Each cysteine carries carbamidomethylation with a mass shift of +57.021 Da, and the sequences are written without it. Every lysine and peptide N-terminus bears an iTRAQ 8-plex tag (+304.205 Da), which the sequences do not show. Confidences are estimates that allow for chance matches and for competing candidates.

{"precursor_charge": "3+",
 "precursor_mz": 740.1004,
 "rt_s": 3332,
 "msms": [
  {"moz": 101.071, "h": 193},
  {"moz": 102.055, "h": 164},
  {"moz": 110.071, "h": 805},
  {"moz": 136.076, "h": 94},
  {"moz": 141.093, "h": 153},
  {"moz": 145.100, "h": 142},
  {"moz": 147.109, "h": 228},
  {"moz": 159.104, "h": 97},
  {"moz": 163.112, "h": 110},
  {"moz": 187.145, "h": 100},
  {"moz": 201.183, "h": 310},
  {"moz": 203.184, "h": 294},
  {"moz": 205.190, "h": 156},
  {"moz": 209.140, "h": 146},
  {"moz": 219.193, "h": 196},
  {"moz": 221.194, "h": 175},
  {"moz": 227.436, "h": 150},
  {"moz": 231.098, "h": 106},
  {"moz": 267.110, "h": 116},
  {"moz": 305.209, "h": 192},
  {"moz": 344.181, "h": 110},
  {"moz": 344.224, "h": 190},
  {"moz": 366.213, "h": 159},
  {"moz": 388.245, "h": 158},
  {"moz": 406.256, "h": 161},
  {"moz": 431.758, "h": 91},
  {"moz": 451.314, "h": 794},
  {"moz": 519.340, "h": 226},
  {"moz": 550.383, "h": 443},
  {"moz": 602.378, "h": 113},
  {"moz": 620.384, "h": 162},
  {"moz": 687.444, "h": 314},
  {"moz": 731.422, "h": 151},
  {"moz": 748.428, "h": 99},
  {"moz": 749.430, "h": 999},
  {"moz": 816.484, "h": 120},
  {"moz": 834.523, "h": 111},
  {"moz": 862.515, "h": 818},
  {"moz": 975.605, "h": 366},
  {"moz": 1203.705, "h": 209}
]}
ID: TLTELILDAQEHVK
Estimated probability: 99%
Mods: only the fixed ones; Monoisotopic mass: 2217.2830 Da; Error: -1.6 ppm; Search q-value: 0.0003; Precursor neutral mass: 2217.279 Da; Residues whose order the peaks leave open: L7-D8, A9-Q10
Explained peaks: 451.314 y1 | 550.383 y2 | 687.444 y3 | 344.224 y3 2+ | 816.484 y4 | 406.256 b1 | 519.340 b2 | 620.384 b3 | 749.430 b4 | 862.515 b5 | 975.605 b6 | 1203.705 b8 | 602.378 b3-H2O | 731.422 b4-H2O | 834.523 a5 | 231.098 internal-TE | 267.110 internal-EH | 344.181 internal-LTE | 101.071 imm(Q) | 102.055 imm(E) | 110.071 imm(H) | 305.209 whole tag

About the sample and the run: The biological material was derived from Capra hircus. Sample details: strain: Anhui white goat; material: ovary; itraq mix: prepubertal and pubertal ovaries. Proteins were digested with trypsin. The spectra were recorded on Q Exactive HF.